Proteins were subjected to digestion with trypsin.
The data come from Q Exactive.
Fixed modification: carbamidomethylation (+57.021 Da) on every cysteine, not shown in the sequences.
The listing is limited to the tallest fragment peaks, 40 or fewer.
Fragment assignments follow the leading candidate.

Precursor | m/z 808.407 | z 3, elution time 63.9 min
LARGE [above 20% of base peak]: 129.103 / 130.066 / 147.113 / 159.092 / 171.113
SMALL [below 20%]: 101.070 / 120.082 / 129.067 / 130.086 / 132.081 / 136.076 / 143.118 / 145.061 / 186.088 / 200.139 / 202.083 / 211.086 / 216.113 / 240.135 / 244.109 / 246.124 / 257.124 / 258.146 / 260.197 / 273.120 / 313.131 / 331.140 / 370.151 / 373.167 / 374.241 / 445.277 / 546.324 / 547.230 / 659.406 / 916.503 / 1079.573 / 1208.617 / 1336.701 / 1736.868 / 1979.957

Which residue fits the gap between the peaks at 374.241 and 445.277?
It works out to 71.036, which fits alanine (A) (residue mass 71.037).

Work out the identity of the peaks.
y1 +K = 147.113, y2 +L = 260.197, y3 +N = 374.241, y4 +A = 445.277, y5 +T = 546.324, y6 +L = 659.406, y8 +EQ = 916.503, y9 +Y = 1079.573, y10 +E = 1208.617, y11 +K = 1336.701, y16 = 1736.868, y18 +GW = 1979.957, b2 +IG = 171.113, b3 +S = 258.146, y1-H2O = 129.103, y1-NH3 = 130.086, b3-H2O = 240.135, a2 = 143.118, int(GA) = 129.067, int(GS) = 145.061, int(AN) = 186.088, int(SGG) = 202.083, int(WG-CO) = 216.113, int(WG) = 244.109, int(GAQ) = 257.124, int(SGGA) = 273.120, int(GSW-H2O) = 313.131, int(GSW) = 331.140, imm. Q = 101.070, imm. Y = 136.076, imm. W = 159.092

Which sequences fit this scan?
1. IGSWGWSGGAQKEYEQLTANLK: secure, 99%

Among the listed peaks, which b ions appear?
b2 and b3.

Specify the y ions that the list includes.
y1, y2, y3, y4, y5, y6, y8, y9, y10, y11, y16 and y18.